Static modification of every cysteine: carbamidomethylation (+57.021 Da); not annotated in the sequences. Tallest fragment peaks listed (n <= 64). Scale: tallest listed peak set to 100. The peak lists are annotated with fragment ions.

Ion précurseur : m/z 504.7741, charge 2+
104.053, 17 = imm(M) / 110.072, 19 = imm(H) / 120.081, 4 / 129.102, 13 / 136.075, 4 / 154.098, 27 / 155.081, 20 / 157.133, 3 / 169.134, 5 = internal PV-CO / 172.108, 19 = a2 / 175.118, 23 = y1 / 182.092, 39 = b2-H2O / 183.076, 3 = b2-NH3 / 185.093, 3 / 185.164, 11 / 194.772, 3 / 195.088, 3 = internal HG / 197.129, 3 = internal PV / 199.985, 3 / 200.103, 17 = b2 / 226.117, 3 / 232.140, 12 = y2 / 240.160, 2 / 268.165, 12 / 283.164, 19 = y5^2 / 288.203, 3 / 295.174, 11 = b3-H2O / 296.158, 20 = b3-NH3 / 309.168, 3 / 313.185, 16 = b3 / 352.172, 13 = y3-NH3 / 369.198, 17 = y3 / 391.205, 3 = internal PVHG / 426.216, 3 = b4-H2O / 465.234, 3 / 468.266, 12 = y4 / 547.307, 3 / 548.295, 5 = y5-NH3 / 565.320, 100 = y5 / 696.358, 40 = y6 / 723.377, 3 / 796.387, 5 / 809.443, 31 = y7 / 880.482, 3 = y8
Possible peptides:
1. QAIMPVHGR (firm, 99%)
Molecular formula: C43H73N15O11S; Precursor error: +0.2 ppm; Intensity explained: 78%; Bond coverage: 8 of 8; Taxon: Neurospora crassa; Precursor neutral mass: 1007.534 Da; Cleavage: one end was not made by the enzyme; Residues the ladder does not order: none

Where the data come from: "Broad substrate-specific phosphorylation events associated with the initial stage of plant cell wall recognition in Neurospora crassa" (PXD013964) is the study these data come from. The sample was taken from Neurospora crassa. The sample: strain: FGSC 2489; genotype: wild type; medium: Vogel's salts, pre-grown on 2% sucrose; treatment: glucomannodextrins; dose: 2 mM; time: 2 minute. Peptides were generated by digestion with trypsin. Data acquired on Q Exactive.